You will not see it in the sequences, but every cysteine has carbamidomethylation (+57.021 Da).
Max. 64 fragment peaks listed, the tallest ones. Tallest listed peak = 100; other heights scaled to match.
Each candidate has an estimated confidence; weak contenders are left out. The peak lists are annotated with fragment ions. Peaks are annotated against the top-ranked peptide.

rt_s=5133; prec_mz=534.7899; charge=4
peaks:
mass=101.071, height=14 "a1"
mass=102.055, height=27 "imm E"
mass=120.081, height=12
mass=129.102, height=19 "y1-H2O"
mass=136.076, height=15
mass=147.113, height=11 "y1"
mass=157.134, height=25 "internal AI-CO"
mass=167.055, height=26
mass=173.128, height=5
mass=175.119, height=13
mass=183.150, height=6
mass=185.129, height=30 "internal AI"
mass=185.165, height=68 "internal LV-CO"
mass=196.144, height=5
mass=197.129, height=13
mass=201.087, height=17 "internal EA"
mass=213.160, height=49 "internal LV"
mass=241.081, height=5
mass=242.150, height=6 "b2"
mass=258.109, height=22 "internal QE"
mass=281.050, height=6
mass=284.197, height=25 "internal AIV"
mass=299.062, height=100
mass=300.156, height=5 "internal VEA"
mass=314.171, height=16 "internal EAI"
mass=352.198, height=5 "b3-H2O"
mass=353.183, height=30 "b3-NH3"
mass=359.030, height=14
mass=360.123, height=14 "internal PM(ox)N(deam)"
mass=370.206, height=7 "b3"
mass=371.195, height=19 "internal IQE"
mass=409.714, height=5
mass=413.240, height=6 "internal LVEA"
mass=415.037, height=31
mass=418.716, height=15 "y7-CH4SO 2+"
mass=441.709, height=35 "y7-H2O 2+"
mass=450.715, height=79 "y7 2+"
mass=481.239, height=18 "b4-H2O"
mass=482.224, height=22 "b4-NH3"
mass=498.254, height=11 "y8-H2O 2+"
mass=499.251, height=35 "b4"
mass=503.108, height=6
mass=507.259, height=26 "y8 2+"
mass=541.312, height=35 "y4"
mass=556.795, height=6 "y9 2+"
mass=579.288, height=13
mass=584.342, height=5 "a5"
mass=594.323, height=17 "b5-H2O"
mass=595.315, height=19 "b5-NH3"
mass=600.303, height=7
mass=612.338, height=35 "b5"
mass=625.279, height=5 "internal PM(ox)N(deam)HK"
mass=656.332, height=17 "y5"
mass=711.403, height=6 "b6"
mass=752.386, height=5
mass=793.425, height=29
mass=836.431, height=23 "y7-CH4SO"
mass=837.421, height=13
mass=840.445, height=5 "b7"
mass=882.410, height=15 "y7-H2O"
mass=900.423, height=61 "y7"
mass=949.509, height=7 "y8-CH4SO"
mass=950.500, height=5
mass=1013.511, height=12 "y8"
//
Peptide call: QIQELVEAIVLPM(ox)N(deam)HKEK
Confidence: 95%
Competing matches: none in contention
PTMs: oxidation on M13 and deamidation on N14
Elemental formula: C94H158N24O30S
Monoisotopic mass: 2135.1296 Da
Error: +0.4 ppm
Backbone bonds with an ion: 12 of 17
Protein: 26S proteasome regulatory subunit 6A (PSMC3, P17980)
Measured neutral mass: 2135.130 Da

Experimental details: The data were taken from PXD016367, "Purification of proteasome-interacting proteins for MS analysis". Derived from Homo sapiens. Sample details: strain: HCT116; material: cells; genotype: PSMD6-EGFP-3xFLAG knock-in (homozygous); treatment: formaldehyde cross-linking 0.2%; extract: anti-FLAG pull-down, FLAG peptide elution. Proteolysis was carried out with trypsin. Acquisition details: instrument Q Exactive, fragmentation HCD.